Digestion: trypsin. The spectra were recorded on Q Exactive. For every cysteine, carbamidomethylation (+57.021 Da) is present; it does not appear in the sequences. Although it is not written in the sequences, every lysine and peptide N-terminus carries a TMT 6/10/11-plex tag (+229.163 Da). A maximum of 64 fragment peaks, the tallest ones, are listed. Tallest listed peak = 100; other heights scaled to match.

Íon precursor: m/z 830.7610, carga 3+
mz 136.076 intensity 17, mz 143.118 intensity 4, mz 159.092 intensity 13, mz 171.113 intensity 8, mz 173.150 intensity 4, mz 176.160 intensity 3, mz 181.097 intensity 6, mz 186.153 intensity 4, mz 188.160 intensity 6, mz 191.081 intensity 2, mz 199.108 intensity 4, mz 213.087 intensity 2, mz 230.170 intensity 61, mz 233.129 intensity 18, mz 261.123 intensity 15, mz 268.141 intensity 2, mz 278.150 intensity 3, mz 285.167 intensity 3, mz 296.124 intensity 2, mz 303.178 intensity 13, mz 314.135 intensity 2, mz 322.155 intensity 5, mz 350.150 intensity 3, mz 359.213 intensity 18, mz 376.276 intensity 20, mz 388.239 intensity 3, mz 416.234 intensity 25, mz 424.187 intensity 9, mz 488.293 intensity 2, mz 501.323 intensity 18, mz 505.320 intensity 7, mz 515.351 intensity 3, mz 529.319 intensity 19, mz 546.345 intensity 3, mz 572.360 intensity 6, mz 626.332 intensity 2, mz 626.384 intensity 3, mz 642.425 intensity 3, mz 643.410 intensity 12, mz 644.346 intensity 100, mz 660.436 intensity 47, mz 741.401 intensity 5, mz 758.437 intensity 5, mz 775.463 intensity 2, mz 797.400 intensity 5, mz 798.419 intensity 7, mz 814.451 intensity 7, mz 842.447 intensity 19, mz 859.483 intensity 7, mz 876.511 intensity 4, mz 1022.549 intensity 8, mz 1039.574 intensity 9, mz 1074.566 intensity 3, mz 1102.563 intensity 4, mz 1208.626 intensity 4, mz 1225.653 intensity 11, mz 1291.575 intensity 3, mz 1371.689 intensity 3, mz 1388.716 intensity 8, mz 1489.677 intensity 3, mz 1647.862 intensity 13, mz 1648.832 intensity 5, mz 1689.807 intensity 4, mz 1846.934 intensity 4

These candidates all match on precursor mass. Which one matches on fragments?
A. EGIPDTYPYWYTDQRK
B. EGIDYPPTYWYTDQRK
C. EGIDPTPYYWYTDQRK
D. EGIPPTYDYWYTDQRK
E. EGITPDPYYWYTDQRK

C, EGIDPTPYYWYTDQRK.

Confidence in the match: near certain, 99%
Interpreted peaks:
136.076  imm(Y)
143.118  internal GI-CO
159.092  imm(W)
171.113  internal GI
181.097  internal PT-H2O
199.108  internal PT
213.087  internal DP
230.170  tag ion
233.129  internal PY-CO
261.123  internal PY
285.167  internal QR
296.124  internal DPT-H2O
314.135  internal DPT
322.155  internal YW-CO
350.150  internal YW
359.213  b1
376.276  y1
388.239  y4^2
416.234  b2
424.187  internal PYY
501.323  a3
515.351  y2-NH3
529.319  b3
626.332  b4-H2O
642.425  y3-H2O
643.410  y3-NH3
644.346  b4
660.436  y3
741.401  b5
758.437  y4-NH3
775.463  y4
814.451  a6
842.447  b6
859.483  y5-NH3
876.511  y5
1022.549  y6-NH3
1039.574  y6
1074.566  a8
1102.563  b8
1208.626  y7-NH3
1225.653  y7
1371.689  y8-NH3
1388.716  y8
1648.832  y10
1846.934  y12